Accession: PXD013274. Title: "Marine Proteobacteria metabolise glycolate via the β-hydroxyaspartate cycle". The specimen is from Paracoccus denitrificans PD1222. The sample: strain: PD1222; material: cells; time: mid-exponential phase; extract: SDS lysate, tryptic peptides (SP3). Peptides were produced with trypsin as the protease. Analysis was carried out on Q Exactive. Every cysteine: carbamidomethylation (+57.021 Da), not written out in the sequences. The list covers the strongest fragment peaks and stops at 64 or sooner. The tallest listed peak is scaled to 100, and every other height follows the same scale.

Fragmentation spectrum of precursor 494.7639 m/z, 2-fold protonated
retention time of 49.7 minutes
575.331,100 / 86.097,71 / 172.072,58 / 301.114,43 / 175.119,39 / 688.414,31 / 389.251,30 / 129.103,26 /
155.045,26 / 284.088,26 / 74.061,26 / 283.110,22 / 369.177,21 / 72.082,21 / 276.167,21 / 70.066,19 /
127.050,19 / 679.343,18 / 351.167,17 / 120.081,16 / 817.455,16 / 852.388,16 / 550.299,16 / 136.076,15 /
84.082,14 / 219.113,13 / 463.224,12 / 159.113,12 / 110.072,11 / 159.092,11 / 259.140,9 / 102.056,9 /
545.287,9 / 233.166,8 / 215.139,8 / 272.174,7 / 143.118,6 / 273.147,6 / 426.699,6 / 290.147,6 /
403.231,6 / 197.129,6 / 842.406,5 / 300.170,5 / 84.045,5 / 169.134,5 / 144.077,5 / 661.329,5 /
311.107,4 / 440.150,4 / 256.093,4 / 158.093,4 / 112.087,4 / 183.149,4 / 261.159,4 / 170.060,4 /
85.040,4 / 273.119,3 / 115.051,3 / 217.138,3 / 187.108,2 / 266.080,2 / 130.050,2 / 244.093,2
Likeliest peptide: GNEIWITR
Estimated probability: 0.99
Other possibilities: none found
Modified residues: none | Error: -0.5 ppm | Explained intensity: 59% | Bonds covered: 6 of 7 | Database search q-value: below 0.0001 | Neutral mass: 987.513 Da
Fragment assignments: 175.119: y1, 276.167: y2, 389.251: y3, 575.331: y4, 688.414: y5, 817.455: y6, 172.072: b2, 301.114: b3, 158.093: y1-17, 259.140: y2-17, 155.045: b2-17, 284.088: b3-17, 144.077: a2, 273.119: a3, 197.129: internal-IT-18, 215.139: internal-IT, 244.093: internal-NE, 272.174: internal-IW-28, 300.170: internal-IW, 74.061: imm T, 84.045: imm E-18, 86.097: imm L/I, 102.056: imm E, 112.087: imm R-17, 159.092: imm W
Likely also present: M[Oxidation]YEFLDR (2+, m/z 495.22): 290.147: y2, 311.107: b2, 403.231: y3, 440.150: b3, 550.299: y4, 679.343: y5, 842.406: y6